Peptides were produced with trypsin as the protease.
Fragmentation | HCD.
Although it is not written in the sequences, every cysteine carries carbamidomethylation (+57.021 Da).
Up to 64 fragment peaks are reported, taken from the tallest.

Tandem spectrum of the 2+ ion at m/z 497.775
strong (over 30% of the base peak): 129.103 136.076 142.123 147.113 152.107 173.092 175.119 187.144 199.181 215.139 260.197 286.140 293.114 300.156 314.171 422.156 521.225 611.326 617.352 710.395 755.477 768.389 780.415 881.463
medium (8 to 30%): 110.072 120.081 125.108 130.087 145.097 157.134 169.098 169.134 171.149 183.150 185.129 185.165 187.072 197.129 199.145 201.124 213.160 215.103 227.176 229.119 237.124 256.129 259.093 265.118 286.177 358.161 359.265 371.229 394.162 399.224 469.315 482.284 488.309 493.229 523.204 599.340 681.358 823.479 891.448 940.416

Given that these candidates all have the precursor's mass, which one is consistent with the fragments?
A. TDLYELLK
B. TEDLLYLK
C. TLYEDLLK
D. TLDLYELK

Option C: TLYEDLLK. b and y ions with a match: 3 for A, 2 for B, 6 for C and 4 for D.

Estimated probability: 0.98
Peak labels: 129.103 = y1-H2O, 130.087 = y1-NH3, 136.076 = immonium Y, 147.113 = y1, 187.144 = a2, 197.129 = b2-H2O, 215.139 = b2, 260.197 = y2, 358.161 = internal-EDL, 488.309 = y4, 521.225 = internal-LYED, 599.340 = y5-H2O, 617.352 = y5, 780.415 = y6